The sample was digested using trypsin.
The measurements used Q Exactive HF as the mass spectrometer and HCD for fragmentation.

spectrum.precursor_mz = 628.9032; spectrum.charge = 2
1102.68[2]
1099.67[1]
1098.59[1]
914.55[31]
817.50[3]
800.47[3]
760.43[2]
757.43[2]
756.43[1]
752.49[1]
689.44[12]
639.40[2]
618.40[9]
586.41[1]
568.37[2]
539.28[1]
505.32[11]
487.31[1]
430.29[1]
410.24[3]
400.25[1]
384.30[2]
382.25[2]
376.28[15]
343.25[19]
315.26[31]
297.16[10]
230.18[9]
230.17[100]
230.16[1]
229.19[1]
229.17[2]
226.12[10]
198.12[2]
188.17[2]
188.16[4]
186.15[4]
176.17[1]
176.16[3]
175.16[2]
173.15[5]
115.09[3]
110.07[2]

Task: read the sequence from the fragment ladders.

The neutral mass of the precursor (m/z 628.9032, 2+) is 1255.792 Da.

Reading from the C-terminal end, the y series starts at water plus a proton (19.018):
y1 376.28: +357.26 = K(+229.16)
y2 505.32: +129.04 = E
y3 618.40: +113.08 = L/I
y4 689.44: +71.04 = A
y5 817.50: +128.06 = Q
y6 914.55: +97.05 = P
MH+ exceeds the last y ion by 342.25, corresponding to L/I with the terminal +229.16

The b series goes from the N-terminus, and its starting value is a proton (1.007):
b1 343.25: +342.24 = L/I with the terminal +229.16
b3 568.37: +225.12 = maybe P + Q; order not shown
b4 639.40: +71.03 = A
b5 752.49: +113.09 = L/I
MH+ - H2O - last b ion: 486.30 = maybe E + K(+229.16); order not shown

Match = [+229.1629]-IPQALEK[+229.1629], mass (calc.) = 1255.791 Da. The steps do not tell L from I, so the letters chosen there are not shown by the ladders.

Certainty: very strong, 99%
Identified fragments: PQ-CO internal 198.12, PQ internal 226.12, whole tag 230.17, PQA internal 297.16, a1 315.26, b1 343.25, y1 376.28, y5-H2O++ 400.25, PQAL internal 410.24, y2-H2O 487.31, y2 505.32, PQALE internal 539.28, b3 568.37, y3 618.40, b4 639.40, y4 689.44, b5 752.49, y5-NH3 800.47, y5 817.50, y6 914.55